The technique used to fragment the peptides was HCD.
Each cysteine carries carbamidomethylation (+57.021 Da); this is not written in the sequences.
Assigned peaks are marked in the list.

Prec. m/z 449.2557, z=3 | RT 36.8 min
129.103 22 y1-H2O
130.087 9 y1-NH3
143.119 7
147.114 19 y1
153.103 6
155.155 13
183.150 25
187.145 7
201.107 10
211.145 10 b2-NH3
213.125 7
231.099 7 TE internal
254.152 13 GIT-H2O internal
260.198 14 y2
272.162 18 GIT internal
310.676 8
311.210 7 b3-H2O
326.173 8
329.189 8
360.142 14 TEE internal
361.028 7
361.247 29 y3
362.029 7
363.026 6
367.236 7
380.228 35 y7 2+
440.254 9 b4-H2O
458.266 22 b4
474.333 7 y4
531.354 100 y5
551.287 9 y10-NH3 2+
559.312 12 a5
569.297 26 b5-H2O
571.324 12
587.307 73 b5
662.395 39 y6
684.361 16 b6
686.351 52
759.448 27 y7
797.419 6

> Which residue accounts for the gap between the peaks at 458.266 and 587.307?
Between the peaks lies a gap of 129.041, matching glutamate (E), for which the residue mass is 129.043.

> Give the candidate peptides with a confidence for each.
  KVTEEPMGITLK (prob. 0.99)

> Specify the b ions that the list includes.
b4, b5 and b6.

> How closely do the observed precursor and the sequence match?
Computed m/z 449.2514, giving +9.6 ppm error.

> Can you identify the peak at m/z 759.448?
m/z 759.448 is labelled y7, which refers to the last 7 residues (PMGITLK), charge 1+.

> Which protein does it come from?
55 kDa erythrocyte membrane protein (MPP1, Q00013), residues 76 to 87.